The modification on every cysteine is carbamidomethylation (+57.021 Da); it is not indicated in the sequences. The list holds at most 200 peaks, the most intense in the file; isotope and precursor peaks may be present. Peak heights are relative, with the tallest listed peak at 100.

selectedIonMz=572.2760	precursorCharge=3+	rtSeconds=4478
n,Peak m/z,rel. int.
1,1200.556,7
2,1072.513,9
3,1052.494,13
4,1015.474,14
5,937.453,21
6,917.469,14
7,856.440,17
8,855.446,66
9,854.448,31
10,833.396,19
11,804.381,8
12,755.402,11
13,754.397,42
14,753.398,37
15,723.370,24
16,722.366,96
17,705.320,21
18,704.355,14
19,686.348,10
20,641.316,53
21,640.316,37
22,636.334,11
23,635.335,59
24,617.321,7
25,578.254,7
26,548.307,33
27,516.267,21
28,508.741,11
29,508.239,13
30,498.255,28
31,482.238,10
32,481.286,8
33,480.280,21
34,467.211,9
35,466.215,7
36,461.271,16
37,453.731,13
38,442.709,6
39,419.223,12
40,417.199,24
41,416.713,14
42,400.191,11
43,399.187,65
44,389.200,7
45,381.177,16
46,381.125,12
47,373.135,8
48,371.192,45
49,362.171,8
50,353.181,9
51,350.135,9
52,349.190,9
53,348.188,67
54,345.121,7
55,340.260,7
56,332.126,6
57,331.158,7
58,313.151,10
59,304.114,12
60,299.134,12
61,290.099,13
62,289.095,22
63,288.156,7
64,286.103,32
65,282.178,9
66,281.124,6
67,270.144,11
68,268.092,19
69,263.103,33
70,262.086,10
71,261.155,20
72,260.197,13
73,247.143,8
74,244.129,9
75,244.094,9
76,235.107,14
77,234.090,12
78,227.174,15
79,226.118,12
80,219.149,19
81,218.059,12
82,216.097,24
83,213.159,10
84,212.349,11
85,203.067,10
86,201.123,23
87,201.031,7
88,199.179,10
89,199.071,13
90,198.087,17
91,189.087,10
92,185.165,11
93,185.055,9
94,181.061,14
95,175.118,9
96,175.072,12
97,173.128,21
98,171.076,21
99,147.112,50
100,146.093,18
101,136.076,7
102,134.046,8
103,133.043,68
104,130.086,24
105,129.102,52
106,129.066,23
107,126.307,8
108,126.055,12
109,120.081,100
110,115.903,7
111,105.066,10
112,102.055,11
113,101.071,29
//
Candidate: ESSLVFDSQSSSISNK, probability 0.99
Chemical formula: C71H115N19O30
Calculated mass: 1713.8057 Da
Precursor error: +0.3 ppm
Explained intensity: 44%
Cleavages seen: 12 of 15
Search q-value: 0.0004
Protein match: Aminopeptidase N (Anpep, P97449)
Residues: 363-378
Residues the ladder does not order: E1-S3, S8-Q9
Annotation: 147.11 -> y1 +K, 261.16 -> y2 +N, 348.19 -> y3 +S, 461.27 -> y4 +I, 548.31 -> y5 +S, 635.34 -> y6 +S, 722.37 -> y7 +S, 937.45 -> y9 +SQ, 1052.49 -> y10 +D, 304.11 -> b3 +ESS, 417.20 -> b4 +L, 516.27 -> b5 +V, 129.10 -> y1-H2O, 130.09 -> y1-NH3, 244.13 -> y2-NH3, 331.16 -> y3-NH3, 617.32 -> y6-H2O, 704.36 -> y7-H2O, 833.40 -> y8-NH3, 416.71 -> y8-H2O++, 199.07 -> b2-H2O, 286.10 -> b3-H2O, 399.19 -> b4-H2O, 498.26 -> b5-H2O, 102.06 -> a1, 189.09 -> a2, 389.20 -> a4, 270.14 -> int SSL-H2O, 288.16 -> int SSL, 332.13 -> int FDS-H2O, 350.14 -> int FDS, 362.17 -> int VFD, 101.07 -> imm Q, 120.08 -> imm F, 349.19 -> y3 iso1, 400.19 -> b4-H2O iso1, 636.33 -> y6 iso1, 723.37 -> y7 iso1
Likely interfering peptide: AGCTLCGYLK, charge 2, m/z 571.77; its peaks: 129.07 -> b2, 260.20 -> y2, 289.10 -> b3, 480.28 -> y4, 640.32 -> y5, 753.40 -> y6, 854.45 -> y7

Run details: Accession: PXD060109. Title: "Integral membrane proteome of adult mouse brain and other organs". This one is from Mus musculus. Recorded for this sample: genotype: wild type; material: kidney; extract: integral membrane fraction (carbonate-extracted); time: adult. Digest: trypsin.